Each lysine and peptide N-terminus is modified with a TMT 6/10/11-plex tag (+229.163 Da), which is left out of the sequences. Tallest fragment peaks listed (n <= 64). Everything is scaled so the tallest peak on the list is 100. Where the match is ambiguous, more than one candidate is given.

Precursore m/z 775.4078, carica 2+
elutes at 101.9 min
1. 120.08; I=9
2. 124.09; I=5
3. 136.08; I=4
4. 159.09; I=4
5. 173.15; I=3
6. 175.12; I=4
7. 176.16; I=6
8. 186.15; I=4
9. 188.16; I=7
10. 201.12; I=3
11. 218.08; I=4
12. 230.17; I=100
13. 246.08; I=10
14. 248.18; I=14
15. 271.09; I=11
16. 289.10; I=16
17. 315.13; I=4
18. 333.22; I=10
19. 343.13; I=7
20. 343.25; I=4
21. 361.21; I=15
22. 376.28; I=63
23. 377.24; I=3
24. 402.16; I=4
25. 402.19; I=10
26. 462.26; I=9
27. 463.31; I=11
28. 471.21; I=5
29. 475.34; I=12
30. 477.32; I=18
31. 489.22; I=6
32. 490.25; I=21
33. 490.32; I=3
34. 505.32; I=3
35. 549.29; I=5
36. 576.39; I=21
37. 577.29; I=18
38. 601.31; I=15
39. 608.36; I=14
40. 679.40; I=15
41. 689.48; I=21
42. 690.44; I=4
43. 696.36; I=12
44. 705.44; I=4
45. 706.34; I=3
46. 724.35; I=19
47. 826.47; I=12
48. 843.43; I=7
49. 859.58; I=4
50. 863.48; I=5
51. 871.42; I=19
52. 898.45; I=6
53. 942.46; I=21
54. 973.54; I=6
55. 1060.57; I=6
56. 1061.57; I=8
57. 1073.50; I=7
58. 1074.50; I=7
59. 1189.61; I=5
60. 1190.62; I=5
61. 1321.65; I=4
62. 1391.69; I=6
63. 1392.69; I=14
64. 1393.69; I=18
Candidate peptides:
* MESFFAMTK (highly likely)
Mods: only the fixed ones
Formula: C65[13C]8H114N12[15N]2O18S2
Matched intensity: 60%
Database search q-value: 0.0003
Order not fixed by the main ion series: none
Fragment matches: 120.08 -> Imm-F, 230.17 -> whole tag, 333.22 -> a1, 361.21 -> b1, 376.28 -> y1, 462.26 -> a2, 477.32 -> y2, 490.25 -> b2, 549.29 -> a3, 577.29 -> b3, 608.36 -> y3, 679.40 -> y4, 696.36 -> a4, 706.34 -> b4-H2O, 724.35 -> b4, 826.47 -> y5, 843.43 -> a5, 871.42 -> b5, 942.46 -> b6, 973.54 -> y6, 1060.57 -> y7, 1061.57 -> y7 13C, 1073.50 -> b7, 1074.50 -> b7 13C, 1189.61 -> y8, 1190.62 -> y8 13C

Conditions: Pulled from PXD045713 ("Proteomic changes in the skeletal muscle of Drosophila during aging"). Organism of origin: Drosophila melanogaster. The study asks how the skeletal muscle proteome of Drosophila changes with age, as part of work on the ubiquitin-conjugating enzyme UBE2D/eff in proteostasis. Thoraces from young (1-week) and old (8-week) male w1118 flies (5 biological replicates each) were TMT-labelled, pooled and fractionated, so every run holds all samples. Conditions of this sample: run type: fraction series; strain: w1118; material: thorax (skeletal muscle), male; mixed conditions: age 1 week and 8 weeks; fraction: 13. The digesting enzyme was trypsin. Acquired on Orbitrap Fusion with HCD.